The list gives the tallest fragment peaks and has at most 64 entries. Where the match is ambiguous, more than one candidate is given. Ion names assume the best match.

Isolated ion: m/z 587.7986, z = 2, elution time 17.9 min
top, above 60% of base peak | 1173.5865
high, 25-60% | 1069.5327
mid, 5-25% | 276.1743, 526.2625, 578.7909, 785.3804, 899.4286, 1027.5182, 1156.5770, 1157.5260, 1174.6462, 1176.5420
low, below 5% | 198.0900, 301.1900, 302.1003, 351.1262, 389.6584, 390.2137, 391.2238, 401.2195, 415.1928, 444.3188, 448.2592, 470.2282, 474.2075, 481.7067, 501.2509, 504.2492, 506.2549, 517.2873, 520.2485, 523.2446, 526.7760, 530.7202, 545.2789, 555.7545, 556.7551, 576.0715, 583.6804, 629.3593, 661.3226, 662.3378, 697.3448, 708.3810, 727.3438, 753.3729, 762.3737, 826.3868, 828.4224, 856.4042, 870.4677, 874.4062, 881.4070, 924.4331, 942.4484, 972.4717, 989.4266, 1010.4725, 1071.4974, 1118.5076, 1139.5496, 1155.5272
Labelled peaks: 301.1900 = y3, 448.2592 = y4, 785.3804 = y7, 899.4286 = y8, 1027.5182 = y9, 276.1743 = b2, 390.2137 = b3, 727.3438 = b6, 874.4062 = b7, 881.4070 = y8-H2O, 856.4042 = b7-H2O, 1010.4725 = b9-H2O, 578.7909 = p-H2O++
Possible identities: {"FKNSSYFPGK": "99%"}
Theoretical neutral mass: 1173.5819 Da
Error: +0.7 ppm
Backbone bonds with an ion: 5 of 9
Neutral mass: 1173.583 Da

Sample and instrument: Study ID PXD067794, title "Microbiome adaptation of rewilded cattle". Sample: Bos taurus. The sample: material: feces; setting: rewilded free-ranging herd, forest and coastal foraging; extract: microbial cell protein, in-gel tryptic digest. Digestion protease: trypsin. MS/MS acquired on timsTOF Pro.